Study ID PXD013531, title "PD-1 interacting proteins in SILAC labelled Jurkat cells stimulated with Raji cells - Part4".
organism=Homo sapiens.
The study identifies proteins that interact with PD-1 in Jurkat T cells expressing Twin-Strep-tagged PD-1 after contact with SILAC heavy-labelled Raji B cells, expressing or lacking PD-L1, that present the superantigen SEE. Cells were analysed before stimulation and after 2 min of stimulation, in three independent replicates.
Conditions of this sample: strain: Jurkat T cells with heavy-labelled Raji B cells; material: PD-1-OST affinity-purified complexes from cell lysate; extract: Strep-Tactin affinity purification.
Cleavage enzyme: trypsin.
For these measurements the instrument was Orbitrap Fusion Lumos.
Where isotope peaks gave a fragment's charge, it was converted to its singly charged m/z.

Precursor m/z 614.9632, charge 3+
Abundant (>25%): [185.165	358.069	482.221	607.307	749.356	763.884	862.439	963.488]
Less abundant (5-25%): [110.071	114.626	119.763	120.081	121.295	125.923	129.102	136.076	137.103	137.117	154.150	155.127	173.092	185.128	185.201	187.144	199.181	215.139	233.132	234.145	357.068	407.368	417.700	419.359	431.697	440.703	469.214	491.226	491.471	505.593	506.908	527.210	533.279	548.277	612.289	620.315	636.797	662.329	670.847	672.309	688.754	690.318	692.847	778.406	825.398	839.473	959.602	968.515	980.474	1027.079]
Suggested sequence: EAEHLYHTLESSYQK[+8.0142]
Probability correct: 90%
Modifications: a heavy SILAC label on K15
Elemental formula: C75[13C]6H119N19[15N]2O28
Monoisotopic mass: 1841.8675 Da
Error: +0.1 ppm
Organism: Homo sapiens
Observed mass: 1841.868 Da
Fragment ions: 155.127: y1; 533.279: y4; 620.315: y5; 749.356: y6; 862.439: y7; 963.488: y8; 440.703: b7^2; 491.226: b8^2; 612.289: b10^2; 137.117: y1-H2O; 431.697: b7-H2O^2; 482.221: b8-H2O^2; 690.318: b12-H2O^2; 173.092: a2; 110.071: H immonium; 136.076: Y immonium